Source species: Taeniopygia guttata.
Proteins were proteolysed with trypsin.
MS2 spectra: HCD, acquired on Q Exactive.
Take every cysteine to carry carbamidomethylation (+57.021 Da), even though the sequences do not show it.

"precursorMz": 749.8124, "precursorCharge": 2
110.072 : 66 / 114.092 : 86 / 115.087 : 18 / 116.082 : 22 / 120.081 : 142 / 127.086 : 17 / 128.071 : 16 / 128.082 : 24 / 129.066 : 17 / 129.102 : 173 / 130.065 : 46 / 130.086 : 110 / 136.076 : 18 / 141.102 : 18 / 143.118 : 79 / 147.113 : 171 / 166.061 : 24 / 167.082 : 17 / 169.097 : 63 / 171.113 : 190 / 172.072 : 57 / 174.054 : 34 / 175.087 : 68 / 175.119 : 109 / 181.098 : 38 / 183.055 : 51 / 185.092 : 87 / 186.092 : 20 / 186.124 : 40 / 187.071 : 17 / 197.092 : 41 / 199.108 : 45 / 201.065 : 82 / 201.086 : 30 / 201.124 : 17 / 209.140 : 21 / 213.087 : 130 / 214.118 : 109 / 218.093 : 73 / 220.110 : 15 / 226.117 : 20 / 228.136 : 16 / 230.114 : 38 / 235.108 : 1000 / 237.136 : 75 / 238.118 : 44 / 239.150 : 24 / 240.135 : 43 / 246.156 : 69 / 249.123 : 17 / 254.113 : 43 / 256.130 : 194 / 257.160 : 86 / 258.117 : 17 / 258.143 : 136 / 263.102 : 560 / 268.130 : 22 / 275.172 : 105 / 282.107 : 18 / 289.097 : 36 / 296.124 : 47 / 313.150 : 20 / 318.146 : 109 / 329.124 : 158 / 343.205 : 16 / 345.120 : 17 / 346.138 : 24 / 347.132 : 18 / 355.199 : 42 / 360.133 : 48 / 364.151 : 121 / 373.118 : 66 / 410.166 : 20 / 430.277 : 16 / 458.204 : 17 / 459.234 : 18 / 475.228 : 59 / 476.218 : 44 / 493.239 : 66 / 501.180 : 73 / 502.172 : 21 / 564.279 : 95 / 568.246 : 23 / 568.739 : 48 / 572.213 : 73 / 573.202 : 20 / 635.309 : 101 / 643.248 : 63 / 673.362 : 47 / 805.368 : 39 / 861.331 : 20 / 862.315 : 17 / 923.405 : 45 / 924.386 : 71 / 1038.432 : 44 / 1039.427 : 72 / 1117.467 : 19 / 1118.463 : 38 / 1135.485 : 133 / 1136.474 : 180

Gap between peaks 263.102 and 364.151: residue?
That is a gap of 101.049, so it matches threonine (T) (residue mass 101.048).

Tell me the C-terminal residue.
Lysine, symbol K.

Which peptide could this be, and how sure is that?
DFTPDCQAAW(diox)QK (confidence 0.90)

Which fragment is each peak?
120.081 is imm. F | 129.102 is y1-H2O | 130.086 is y1-NH3 | 147.113 is y1 | 171.113 is TP-CO internal | 181.098 is TP-H2O internal | 185.092 is PD-CO internal | 199.108 is TP internal | 213.087 is PD internal | 235.108 is a2 | 249.123 is FT internal | 257.160 is y2-H2O | 258.143 is y2-NH3 | 263.102 is b2 | 275.172 is y2 | 289.097 is CQ internal | 346.138 is b3-H2O | 347.132 is W(diox)Q internal | 360.133 is CQA internal | 364.151 is b3 | 373.118 is PDC internal | 475.228 is y3-H2O | 476.218 is y3-NH3 | 493.239 is y3 | 501.180 is PDCQ internal | 564.279 is y4 | 568.246 is y9++ | 572.213 is PDCQA internal | 635.309 is y5 | 643.248 is PDCQAA internal | 923.405 is y7 | 1038.432 is y8 | 1117.467 is y9-H2O | 1118.463 is y9-NH3 | 1135.485 is y9